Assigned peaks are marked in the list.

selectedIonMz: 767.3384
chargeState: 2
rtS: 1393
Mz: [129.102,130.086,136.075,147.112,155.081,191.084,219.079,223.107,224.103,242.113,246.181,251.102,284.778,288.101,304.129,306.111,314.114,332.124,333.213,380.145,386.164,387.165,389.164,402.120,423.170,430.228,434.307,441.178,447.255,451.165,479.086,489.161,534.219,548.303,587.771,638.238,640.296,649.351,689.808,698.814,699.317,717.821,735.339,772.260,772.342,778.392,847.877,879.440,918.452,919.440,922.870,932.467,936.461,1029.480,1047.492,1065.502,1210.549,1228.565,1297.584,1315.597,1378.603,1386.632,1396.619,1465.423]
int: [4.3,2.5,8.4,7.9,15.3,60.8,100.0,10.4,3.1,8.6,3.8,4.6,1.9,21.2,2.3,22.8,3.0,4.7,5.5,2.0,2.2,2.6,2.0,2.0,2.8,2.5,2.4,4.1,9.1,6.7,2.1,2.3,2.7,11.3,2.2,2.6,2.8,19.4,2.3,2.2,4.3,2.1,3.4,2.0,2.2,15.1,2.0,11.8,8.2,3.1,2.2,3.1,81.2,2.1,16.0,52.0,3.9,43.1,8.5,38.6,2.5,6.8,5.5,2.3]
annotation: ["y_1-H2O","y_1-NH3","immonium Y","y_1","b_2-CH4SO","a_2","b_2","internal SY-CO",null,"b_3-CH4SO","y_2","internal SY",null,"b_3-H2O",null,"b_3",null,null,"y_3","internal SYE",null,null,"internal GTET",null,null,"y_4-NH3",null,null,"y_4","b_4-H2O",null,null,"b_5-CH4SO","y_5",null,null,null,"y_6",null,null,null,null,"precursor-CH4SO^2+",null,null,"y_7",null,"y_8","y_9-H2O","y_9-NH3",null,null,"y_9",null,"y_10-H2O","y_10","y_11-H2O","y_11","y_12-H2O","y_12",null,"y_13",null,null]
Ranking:
- M(ox)ASYEGTETTNSVK (99%)
Modifications: oxidation on M1; Calculated mass: 1532.6665 Da; Explained intensity: 89%; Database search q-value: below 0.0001; Protein match: Hypoxanthine phosphoribosyltransferase (Fjoh_0421, A5FMV8); Position in protein: 69-82; Species: Flavobacterium johnsoniae; Order taken from the database: none

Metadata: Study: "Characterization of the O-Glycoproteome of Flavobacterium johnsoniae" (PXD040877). The sample is from Flavobacterium johnsoniae UW101. Conditions of this sample: strain: UW101; extract: SDS-PAGE gel bands, trypsin digest. The peptides result from digestion with trypsin. The instrument was Orbitrap Fusion Lumos.